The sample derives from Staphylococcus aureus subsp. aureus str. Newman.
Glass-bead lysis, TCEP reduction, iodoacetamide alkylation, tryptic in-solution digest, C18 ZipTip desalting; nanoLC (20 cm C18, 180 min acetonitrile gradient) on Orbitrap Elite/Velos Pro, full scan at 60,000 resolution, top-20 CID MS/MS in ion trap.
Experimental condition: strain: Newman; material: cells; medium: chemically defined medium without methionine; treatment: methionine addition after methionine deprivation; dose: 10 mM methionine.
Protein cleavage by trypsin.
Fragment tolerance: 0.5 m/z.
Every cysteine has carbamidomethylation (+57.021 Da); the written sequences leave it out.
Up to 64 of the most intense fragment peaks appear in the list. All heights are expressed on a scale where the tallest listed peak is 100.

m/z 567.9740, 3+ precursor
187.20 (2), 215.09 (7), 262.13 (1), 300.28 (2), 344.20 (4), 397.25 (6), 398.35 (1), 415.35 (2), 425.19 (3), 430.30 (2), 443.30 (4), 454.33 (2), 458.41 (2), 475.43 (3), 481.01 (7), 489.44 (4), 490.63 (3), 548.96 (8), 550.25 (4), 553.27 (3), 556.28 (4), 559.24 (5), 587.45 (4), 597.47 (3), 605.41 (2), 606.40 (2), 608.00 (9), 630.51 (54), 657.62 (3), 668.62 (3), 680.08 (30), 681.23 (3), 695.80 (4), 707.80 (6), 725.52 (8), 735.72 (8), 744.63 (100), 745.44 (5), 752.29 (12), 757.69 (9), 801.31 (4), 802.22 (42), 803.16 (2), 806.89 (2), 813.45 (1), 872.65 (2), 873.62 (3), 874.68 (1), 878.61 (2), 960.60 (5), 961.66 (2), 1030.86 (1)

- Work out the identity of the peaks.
  m/z 744.63: y12^2
m/z 630.51: y10^2
m/z 802.22: y13^2
m/z 680.08: y11^2
m/z 548.96: y9^2
m/z 481.01: y8^2
m/z 215.09: b2
m/z 960.60: y8
m/z 587.45: y5
m/z 344.20: b3
m/z 443.30: b4
m/z 425.19: b4-H2O
m/z 458.41: y4
m/z 606.40: b5
m/z 961.66: y8+i

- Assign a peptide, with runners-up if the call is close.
  VDEVYK[Label:13C(6)15N(2)]PYIEGFVK[Label:13C(6)15N(2)]
Est. probability: 0.99